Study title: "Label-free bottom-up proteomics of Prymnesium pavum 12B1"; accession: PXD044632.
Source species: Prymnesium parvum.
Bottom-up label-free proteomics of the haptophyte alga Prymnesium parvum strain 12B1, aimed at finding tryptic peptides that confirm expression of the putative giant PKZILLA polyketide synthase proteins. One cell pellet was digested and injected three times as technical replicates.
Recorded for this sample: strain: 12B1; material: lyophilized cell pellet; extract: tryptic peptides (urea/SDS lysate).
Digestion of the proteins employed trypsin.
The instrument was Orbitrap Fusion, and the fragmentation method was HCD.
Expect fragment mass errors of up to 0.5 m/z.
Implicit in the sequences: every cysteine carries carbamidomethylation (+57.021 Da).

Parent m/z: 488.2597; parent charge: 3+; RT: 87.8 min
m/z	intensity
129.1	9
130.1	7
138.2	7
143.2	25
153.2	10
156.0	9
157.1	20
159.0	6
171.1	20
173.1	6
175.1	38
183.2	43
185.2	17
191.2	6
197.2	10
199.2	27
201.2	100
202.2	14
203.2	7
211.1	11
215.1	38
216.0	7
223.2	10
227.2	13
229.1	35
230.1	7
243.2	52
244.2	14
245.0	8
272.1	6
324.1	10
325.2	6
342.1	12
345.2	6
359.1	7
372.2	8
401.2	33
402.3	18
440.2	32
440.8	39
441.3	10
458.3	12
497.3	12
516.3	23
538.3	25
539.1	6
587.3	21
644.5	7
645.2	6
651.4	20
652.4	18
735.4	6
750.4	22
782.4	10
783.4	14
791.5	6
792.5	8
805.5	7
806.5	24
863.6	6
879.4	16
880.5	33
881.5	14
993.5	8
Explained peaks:
175.1  y1 +R
401.2  y3 +PE
538.3  y4 +H
651.4  y5 +L
782.4  y6 +M
879.4  y7 +P
440.2  y7 2+
497.3  y8 2+ +L
229.1  b2 +EV
342.1  b3 +L
157.1  y1-H2O
211.1  b2-H2O
324.1  b3-H2O
201.2  a2
539.1  y4 M+1
Interpretation: EVLELPMLHPER (prob. 99%)
Modified residues: none; Elemental formula: C65H107N17O19S; Share of listed intensity explained: 35%; Bonds covered: 9 of 11; Protein's organism: Prymnesium parvum; Measured neutral mass: 1461.757 Da